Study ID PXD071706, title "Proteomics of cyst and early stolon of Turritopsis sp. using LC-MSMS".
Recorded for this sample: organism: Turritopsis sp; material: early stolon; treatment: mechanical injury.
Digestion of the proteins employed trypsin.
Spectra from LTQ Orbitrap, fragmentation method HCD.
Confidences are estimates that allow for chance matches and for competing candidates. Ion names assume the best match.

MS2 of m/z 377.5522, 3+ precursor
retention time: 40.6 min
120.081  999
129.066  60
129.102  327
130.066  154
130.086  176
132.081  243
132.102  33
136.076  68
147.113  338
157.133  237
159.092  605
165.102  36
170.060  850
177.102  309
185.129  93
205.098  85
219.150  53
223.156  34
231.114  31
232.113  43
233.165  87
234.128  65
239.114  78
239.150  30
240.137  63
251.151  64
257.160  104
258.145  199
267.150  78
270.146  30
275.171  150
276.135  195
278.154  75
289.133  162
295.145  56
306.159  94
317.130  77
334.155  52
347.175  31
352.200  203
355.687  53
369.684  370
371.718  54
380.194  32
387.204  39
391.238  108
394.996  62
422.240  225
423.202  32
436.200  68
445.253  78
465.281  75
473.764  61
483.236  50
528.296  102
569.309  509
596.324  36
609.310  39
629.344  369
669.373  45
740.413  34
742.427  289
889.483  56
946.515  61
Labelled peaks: y1 +K 147.113, y2 +M 278.154, y3 +L 391.238, y4 +H 528.296, y5 +T 629.344, y6 +I 742.427, y6 2+ 371.718, y7 2+ +F 445.253, y8 +G 946.515, y8 2+ 473.764, b2 +IA 185.129, b7 740.413, y1-H2O 129.102, y1-NH3 130.086, a2 157.133, internal-AGF 276.135, internal-ITH 352.200, internal-ITHL 465.281, internal-THLM 483.236, imm(F) 120.081
Putative IDs:
* IAGFITHLMK | 99%
Modifications: none
Formula: C53H87N13O12S
Calculated monoisotopic mass: 1129.6318 Da
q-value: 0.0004
Measured neutral mass: 1129.635 Da